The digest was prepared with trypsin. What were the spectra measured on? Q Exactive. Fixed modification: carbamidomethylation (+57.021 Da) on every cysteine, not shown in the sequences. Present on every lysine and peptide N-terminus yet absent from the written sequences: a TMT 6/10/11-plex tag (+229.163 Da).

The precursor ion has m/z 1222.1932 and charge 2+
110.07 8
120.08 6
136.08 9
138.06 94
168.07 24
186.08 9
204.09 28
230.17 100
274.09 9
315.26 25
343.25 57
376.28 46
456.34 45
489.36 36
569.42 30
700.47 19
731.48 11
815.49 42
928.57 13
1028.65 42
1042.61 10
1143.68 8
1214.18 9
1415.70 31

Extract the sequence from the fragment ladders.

The neutral mass of the precursor (m/z 1222.1932, 2+) is 2442.372 Da.

y series, C-terminal residue first, counted from water plus a proton (19.018):
y1 376.28: +357.26 = K(+229.16)
y2 489.36: +113.08 = L/I
y4 731.48: +242.12 = a gap that may be E + L/I, or N + Q (this step gives no order)
y ion 1028.65: +297.17 = residues not identified by this step
y ion 1143.68: +115.03 = D
What remains between the final y ion and the whole peptide (MH+)? 1299.70 = residues not identified by this step

Series: b; read from: N-terminus; start: a proton (1.007):
b1 343.25: +342.24 = L/I with the terminal +229.16
b2 456.34: +113.09 = L/I
b3 569.42: +113.08 = L/I
b4 700.47: +131.05 = M
b5 815.49: +115.02 = D
b6 928.57: +113.08 = L/I
b7 1042.61: +114.04 = N
b ion 1415.70: +373.09 = residues not identified by this step

b 1042.61 plus y 1143.68 differs from the neutral mass plus two protons by 258.10 = tentatively E + E

Putting the steps together: LLLMDLN[258.10]D[297.17][242.12]LK. This is not a full sequence. Read L as L or I.

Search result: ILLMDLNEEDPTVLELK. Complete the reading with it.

The gap of 258.10 is EE, calculated 258.085.
The gap of 297.17 is PTV, calculated 297.169.
The gap of 242.12 is LE, calculated 242.127.
Its calculated mass is 2442.370 Da, and the precursor gives 2442.372.

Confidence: 0.99
Fragment assignments: 230.17 -> cleaved tag, 343.25 -> b1+, 376.28 -> y1+, 456.34 -> b2+, 1028.65 -> y7+, 815.49 -> b5+, 489.36 -> y2+, 1415.70 -> b10+, 569.42 -> b3+, 315.26 -> a1+, 700.47 -> b4+, 928.57 -> b6+, 731.48 -> y4+, 1042.61 -> b7+, 1143.68 -> y8+